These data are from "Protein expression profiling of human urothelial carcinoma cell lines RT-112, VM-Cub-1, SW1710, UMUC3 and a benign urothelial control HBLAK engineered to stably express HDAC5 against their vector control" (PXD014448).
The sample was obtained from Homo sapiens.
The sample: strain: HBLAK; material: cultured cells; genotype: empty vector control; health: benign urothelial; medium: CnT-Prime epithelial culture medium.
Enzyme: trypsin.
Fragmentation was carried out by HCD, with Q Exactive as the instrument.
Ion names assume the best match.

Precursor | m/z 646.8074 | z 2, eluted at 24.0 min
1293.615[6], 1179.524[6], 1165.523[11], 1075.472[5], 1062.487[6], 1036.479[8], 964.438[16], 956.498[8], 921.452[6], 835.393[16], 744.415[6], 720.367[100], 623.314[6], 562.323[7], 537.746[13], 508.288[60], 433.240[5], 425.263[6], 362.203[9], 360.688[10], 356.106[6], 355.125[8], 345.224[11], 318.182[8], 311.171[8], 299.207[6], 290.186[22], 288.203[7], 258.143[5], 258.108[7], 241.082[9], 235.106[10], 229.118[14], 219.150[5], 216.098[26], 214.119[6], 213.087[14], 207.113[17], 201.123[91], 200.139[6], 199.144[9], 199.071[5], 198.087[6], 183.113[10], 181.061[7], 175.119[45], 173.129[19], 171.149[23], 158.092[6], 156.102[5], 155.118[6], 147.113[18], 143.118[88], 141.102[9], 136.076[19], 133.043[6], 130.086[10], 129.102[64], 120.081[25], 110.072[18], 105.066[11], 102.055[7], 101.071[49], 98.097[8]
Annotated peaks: y1 (175.119), y2 (288.203), y3 (345.224), y4 (508.288), y5 (623.314), y6 (720.367), y6 2+ (360.688), y7 (835.393), y8 (964.438), y10 (1179.524), b2 (201.123), y1-NH3 (158.092), y9-NH3 (1075.472), y9-H2O 2+ (537.746), b2-H2O (183.113), b3-H2O (311.171), a2 (173.129), internal-SQ-H2O (198.087), internal-DP (213.087), internal-SQ (216.098), internal-QE (258.108), immonium Q (101.071), immonium E (102.055), immonium Y (136.076)
Peptide call: LSQEDPDYGIR
Probability: 99%
Matched intensity: 52%
Bonds covered: 10 of 10
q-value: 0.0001
Taxon: Homo sapiens
Measured neutral mass: 1291.600 Da
Stretches of unproven order: none